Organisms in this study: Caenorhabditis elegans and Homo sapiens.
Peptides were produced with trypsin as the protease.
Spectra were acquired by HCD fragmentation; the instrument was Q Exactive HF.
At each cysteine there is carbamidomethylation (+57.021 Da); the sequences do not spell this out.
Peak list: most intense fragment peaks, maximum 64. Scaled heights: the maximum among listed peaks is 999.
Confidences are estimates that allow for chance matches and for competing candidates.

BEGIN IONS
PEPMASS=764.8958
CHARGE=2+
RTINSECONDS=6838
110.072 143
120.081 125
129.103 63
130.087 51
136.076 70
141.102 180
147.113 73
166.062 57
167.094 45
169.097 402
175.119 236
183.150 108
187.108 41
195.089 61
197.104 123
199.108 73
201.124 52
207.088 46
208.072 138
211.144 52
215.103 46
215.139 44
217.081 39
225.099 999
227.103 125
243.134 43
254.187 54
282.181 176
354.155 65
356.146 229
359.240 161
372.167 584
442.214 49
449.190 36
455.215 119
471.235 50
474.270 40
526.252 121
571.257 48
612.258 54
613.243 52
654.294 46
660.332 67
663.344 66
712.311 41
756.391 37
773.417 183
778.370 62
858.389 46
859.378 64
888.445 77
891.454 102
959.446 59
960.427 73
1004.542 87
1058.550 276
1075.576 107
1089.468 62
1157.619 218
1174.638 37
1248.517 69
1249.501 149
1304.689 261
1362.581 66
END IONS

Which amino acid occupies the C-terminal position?
Arginine, i.e. R.

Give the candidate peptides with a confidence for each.
SHFVGLDIGEDAIR
Chance of being right: 0.99

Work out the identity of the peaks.
immonium H = 110.072; immonium F = 120.081; y_1 = 175.119; a_2 = 197.104; b_2-H2O = 207.088; b_2 = 225.099; b_3-H2O = 354.155; y_3 = 359.240; b_3 = 372.167; b_4 = 471.235; y_4 = 474.270; y_6 = 660.332; y_7 = 773.417; y_8 = 888.445; y_10 = 1058.550; y_11 = 1157.619; y_12 = 1304.689

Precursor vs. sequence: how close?
theoretical_mz=764.8914; error=+5.8 ppm.